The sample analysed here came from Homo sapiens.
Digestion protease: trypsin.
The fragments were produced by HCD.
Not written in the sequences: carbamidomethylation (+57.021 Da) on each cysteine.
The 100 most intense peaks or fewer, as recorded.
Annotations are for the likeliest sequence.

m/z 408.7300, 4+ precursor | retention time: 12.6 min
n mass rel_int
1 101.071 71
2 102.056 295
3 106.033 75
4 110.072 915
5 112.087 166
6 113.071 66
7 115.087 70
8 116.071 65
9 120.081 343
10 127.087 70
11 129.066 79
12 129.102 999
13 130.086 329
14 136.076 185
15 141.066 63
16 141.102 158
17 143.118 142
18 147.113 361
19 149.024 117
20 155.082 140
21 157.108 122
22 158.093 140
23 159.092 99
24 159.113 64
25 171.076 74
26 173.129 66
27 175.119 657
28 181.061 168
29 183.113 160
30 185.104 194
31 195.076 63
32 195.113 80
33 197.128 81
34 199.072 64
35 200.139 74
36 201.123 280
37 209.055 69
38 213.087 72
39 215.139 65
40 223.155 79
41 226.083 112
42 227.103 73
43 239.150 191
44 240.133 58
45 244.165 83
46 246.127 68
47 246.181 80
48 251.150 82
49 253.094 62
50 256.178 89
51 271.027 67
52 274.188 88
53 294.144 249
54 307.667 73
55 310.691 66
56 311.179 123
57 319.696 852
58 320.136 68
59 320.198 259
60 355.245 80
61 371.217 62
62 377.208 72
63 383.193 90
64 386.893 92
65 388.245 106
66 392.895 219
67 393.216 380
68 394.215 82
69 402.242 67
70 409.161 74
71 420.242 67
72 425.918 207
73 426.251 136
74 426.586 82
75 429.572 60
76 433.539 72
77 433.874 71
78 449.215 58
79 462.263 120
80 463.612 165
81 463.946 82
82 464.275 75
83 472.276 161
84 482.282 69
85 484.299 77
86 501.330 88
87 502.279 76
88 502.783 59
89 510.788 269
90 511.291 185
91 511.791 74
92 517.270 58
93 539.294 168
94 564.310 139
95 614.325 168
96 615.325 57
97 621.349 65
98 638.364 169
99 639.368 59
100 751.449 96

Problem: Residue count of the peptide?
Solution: 14 residues long.

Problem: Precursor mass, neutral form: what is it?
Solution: By the relation M = (m/z − 1.00728) × 4, M is 1630.891 Da.

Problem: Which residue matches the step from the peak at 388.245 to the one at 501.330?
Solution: Gap of 113.085 observed, consistent with residue mass 113.084 for leucine or isoleucine (L/I).

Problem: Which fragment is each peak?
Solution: 110.072 is Imm-H, 319.696 is y5^2+, 175.119 is y1, 130.086 is y3^3+, 102.056 is a1, 510.788 is y9^2+, 320.198 is y5^2+ isotope, 392.895 is y10^3+, 425.918 is y11^3+, 511.291 is y9^2+ isotope, 638.364 is y11^2+, 614.325 is b11-17^2+, 112.087 is Imm-R-17, 463.612 is y12^3+, 158.093 is y1-17, 426.251 is y11^3+ isotope, 311.179 is y5-17^2+, 157.108 is y1-18, 462.263 is y8^2+, 226.083 is b2-18, 388.245 is y3, 383.193 is int PGID, 501.330 is y4, 426.586 is y11^3+ 2nd isotope, 463.946 is y12^3+ isotope, 484.299 is y4-17, 502.279 is y9-17^2+, 464.275 is int HLGR, 511.791 is y9^2+ 2nd isotope, 377.208 is y6^2+, 621.349 is y5-17, 371.217 is y3-17, 502.783 is y9-17^2+ isotope

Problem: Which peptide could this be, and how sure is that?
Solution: ENLVRPGIDHLGRR [0.90]

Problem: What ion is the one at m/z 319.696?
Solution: The ion observed at m/z 319.696 is y5^2+. It represents the last 5 residues (HLGRR), charge 2+.

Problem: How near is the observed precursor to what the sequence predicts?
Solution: From the calculated m/z, 408.7327, an error of -6.5 ppm follows.

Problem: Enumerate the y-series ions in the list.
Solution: y1, y3, y4, y5, y6, y8, y9, y10, y11 and y12.

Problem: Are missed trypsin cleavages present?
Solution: 1, on the C-terminal side of R13.